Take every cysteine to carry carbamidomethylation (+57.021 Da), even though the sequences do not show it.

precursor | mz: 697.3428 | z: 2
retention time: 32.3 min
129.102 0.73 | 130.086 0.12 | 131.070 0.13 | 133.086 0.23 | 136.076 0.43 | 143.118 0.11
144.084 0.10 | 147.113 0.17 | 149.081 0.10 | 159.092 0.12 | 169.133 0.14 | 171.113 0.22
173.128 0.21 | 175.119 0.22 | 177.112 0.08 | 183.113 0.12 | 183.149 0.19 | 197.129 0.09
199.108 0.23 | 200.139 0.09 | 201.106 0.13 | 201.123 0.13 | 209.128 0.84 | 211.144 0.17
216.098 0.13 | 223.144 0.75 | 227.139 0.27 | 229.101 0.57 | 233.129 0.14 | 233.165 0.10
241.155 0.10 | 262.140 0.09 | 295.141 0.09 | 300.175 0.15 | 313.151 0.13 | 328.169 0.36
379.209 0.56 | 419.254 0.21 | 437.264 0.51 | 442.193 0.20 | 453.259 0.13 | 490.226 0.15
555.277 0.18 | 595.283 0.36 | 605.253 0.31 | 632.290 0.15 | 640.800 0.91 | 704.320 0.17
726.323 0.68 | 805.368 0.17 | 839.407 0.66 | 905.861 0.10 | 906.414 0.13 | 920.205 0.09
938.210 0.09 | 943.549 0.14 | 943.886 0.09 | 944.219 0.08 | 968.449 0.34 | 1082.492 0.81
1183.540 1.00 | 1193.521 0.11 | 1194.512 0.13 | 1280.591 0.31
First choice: IPTNELMTDGFR
Match probability: 99%
Mods: none
Molecular formula: C60H96N16O20S
Theoretical neutral mass: 1392.6708 Da
Precursor mass error: +0.2 ppm
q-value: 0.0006
Neutral mass: 1392.671 Da
Residues the ladder does not order: T8-D9, G10-F11
Fragment assignments:
129.102 0.73 = ? | 130.086 0.12 = ? | 131.070 0.13 = ? | 133.086 0.23 = ? | 136.076 0.43 = ? | 143.118 0.11 = ?
144.084 0.10 = ? | 147.113 0.17 = ? | 149.081 0.10 = ? | 159.092 0.12 = ? | 169.133 0.14 = ? | 171.113 0.22 = ?
173.128 0.21 = ? | 175.119 0.22 = y1+ | 177.112 0.08 = ? | 183.113 0.12 = ? | 183.149 0.19 = a2+ | 197.129 0.09 = ?
199.108 0.23 = ? | 200.139 0.09 = ? | 201.106 0.13 = ? | 201.123 0.13 = ? | 209.128 0.84 = ? | 211.144 0.17 = b2+
216.098 0.13 = ? | 223.144 0.75 = ? | 227.139 0.27 = ? | 229.101 0.57 = ? | 233.129 0.14 = ? | 233.165 0.10 = ?
241.155 0.10 = ? | 262.140 0.09 = ? | 295.141 0.09 = int. PTN-H2O | 300.175 0.15 = ? | 313.151 0.13 = int. PTN | 328.169 0.36 = ?
379.209 0.56 = y3+ | 419.254 0.21 = ? | 437.264 0.51 = ? | 442.193 0.20 = int. PTNE | 453.259 0.13 = ? | 490.226 0.15 = ?
555.277 0.18 = b5+ | 595.283 0.36 = y5+ | 605.253 0.31 = ? | 632.290 0.15 = y11-NH3++ | 640.800 0.91 = y11++ | 704.320 0.17 = ?
726.323 0.68 = y6+ | 805.368 0.17 = ? | 839.407 0.66 = y7+ | 905.861 0.10 = ? | 906.414 0.13 = ? | 920.205 0.09 = ?
938.210 0.09 = ? | 943.549 0.14 = ? | 943.886 0.09 = ? | 944.219 0.08 = ? | 968.449 0.34 = y8+ | 1082.492 0.81 = y9+
1183.540 1.00 = y10+ | 1193.521 0.11 = ? | 1194.512 0.13 = ? | 1280.591 0.31 = y11+

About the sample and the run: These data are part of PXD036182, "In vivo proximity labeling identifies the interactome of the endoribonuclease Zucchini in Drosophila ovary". The sample was prepared from Drosophila melanogaster. Experimental condition: material: ovary; genotype: transgenic Zucchini-TurboID; treatment: bait: Zucchini-TurboID; extract: streptavidin-enriched biotinylated peptides. Digestion protease: trypsin. Recorded with HCD fragmentation (instrument: Orbitrap Eclipse).